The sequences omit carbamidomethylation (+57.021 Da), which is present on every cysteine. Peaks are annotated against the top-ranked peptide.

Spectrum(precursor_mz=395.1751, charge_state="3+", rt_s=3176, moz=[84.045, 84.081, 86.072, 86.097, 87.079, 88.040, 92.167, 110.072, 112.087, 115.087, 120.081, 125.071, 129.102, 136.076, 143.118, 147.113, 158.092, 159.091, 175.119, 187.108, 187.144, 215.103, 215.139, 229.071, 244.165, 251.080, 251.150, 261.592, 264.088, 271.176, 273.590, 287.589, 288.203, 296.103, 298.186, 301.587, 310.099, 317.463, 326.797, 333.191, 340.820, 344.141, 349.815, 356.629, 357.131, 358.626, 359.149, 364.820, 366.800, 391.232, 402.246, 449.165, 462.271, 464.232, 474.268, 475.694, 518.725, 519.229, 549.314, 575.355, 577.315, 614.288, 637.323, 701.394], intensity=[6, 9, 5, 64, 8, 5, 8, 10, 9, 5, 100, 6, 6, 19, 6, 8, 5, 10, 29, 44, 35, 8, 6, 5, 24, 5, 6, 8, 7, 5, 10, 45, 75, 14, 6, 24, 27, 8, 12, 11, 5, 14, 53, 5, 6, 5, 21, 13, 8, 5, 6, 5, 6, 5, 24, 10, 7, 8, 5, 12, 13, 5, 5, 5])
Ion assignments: 175.12 y1+ +R, 288.20 y2+ +L, 264.09 y4++ +AD[Cation:Fe], 518.73 y9++, 158.09 y1-NH3+, 271.18 y2-NH3+, 84.05 imm Q-NH3, 86.10 imm L/I, 112.09 imm R-NH3, 120.08 imm F, 519.23 y9++ isotope
Ranked matches: {"FPGQLNADLR plus an iron(III) ion in place of three protons (+52.911 Da), site not determined": "40%"}

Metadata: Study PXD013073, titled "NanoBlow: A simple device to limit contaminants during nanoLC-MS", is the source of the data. The sample is from Mus musculus. The digestion used trypsin. Spectra were recorded on Q Exactive using HCD fragmentation.